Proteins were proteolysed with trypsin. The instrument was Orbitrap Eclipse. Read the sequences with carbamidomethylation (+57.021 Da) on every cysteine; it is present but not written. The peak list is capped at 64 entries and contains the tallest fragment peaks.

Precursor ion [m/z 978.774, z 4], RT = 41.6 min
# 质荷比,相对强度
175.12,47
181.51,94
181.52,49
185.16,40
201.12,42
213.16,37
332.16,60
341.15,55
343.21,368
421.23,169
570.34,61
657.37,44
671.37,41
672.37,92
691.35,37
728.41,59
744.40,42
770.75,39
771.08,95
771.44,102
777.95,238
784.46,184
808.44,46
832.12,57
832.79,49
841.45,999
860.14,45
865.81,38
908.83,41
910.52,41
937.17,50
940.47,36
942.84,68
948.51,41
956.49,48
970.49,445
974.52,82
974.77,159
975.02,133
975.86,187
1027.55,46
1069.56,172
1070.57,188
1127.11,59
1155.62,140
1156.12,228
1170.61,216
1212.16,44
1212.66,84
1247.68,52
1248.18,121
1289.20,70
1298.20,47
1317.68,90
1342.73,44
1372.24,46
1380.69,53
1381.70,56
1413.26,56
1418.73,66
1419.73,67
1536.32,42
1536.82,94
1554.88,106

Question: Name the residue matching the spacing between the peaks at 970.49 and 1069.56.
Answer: Observed 99.07, residue mass 99.07, matched to valine (V).

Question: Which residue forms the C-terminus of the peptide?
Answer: That is arginine (R).

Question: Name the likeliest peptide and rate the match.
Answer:
1. IVNESKLPAKFEVVPQDSASLGLATFTVEPSSGGIPAR (near certain)

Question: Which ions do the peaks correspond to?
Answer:
m/z 841.45: y9
m/z 970.49: y10
m/z 343.21: y3
m/z 777.95: b14^2
m/z 1156.12: b22^2+i
m/z 1170.61: y12
m/z 1070.57: b20^2
m/z 784.46: b7
m/z 1069.56: y11
m/z 421.23: y9^2
m/z 974.77: p-NH3^4+i
m/z 1155.62: b22^2
m/z 975.02: p-NH3^4+2i
m/z 1248.18: b24^2+i
m/z 1554.88: b14
m/z 771.08: b22^3+i
m/z 1536.82: b29^2+i
m/z 672.37: internal-PAKFEV
m/z 1317.68: y13
m/z 1212.66: b23^2+i
m/z 974.52: p-NH3^4
m/z 1289.20: b25-H2O^2
m/z 1419.73: y14+i
m/z 1418.73: y14
m/z 570.34: y6
m/z 728.41: b13^2
m/z 1127.11: b21^2
m/z 832.12: b24^3
m/z 1413.26: b27-H2O^2
m/z 341.15: internal-PQD
m/z 1247.68: b24^2
m/z 175.12: y1
m/z 1298.20: b25^2
m/z 808.44: b23^3
m/z 1212.16: b23^2
m/z 657.37: y7
m/z 201.12: internal-SL
m/z 1536.32: b29^2
m/z 744.40: y8
m/z 948.51: b27^3
m/z 671.37: b6
m/z 185.16: a2
m/z 770.75: b22^3
m/z 865.81: b25^3
m/z 213.16: b2